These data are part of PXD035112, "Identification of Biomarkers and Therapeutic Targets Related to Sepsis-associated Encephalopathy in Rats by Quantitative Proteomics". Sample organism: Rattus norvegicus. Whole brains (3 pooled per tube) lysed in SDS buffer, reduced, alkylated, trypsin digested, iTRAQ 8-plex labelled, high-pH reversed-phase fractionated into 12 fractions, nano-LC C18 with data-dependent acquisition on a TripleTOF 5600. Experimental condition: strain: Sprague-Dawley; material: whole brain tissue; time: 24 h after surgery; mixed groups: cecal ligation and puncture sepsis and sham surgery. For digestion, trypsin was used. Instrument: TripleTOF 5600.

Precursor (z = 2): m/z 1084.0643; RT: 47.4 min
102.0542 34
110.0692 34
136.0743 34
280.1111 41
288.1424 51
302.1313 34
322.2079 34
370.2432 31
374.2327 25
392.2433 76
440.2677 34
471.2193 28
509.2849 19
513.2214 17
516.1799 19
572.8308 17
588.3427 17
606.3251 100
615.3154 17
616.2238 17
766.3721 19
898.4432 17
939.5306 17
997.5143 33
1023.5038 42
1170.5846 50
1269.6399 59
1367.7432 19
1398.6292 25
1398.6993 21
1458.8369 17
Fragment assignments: 102.0542 is imm. E | 136.0743 is imm. Y | 392.2433 is b1 | 766.3721 is y6 | 898.4432 is b5 | 997.5143 is b6 | 1023.5038 is y9 | 1170.5846 is y10 | 1269.6399 is y11 | 1398.6993 is y12
Likeliest peptide: (itraq8)-SVDYEVFGTVQGVC(cam)FR (0.90)
PTMs: an iTRAQ 8-plex tag on the N-terminus and carbamidomethylation on C14
Theoretical neutral mass: 2166.0722 Da
Precursor mass error: +19.3 ppm
Matched intensity: 39%
Backbone bonds with an ion: 6 of 15
From protein: Acylphosphatase-2 (Acyp2, P35745)
Residues: 7-22
Observed mass: 2166.114 Da
Residues the ladder does not order: V2-Y4, G8-V10, Q11-R16